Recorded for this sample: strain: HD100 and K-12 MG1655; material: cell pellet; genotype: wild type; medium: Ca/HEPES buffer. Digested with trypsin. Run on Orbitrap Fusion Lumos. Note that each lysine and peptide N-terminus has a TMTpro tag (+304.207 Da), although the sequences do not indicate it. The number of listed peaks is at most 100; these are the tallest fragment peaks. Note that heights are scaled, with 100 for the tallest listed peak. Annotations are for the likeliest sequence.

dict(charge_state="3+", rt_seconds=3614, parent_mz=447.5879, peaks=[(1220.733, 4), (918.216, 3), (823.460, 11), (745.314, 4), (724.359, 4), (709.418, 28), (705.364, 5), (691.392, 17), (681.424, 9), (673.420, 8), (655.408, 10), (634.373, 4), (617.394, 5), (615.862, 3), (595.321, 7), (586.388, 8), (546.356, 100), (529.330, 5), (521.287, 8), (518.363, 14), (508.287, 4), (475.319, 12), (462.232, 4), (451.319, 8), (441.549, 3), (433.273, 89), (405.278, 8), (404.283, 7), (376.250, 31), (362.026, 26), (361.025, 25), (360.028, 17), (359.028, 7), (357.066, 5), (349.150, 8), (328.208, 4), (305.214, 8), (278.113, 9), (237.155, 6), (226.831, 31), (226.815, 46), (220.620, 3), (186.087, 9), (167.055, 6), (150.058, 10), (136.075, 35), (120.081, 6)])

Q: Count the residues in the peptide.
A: The peptide is 10 residues long.

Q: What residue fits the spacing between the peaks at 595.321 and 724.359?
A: For a gap of 129.038, the match is glutamate (E), with residue mass 129.043.

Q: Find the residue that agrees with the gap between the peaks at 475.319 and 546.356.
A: The spacing of 71.037 matches alanine (A), whose residue mass is 71.037.

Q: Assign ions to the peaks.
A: y4 = 508.287, y5 = 595.321, y6 = 724.359, b1 = 404.283, b2 = 475.319, b3 = 546.356, b4 = 617.394, a3 = 518.363, imm. F = 120.081, tag ion = 305.214

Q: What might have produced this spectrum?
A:
#1 VAAAESFVSR	very strong

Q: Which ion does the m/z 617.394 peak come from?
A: m/z 617.394 is due to b4, that is, the first 4 residues (VAAA), charge 1+.

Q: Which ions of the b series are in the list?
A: b1, b2, b3 and b4.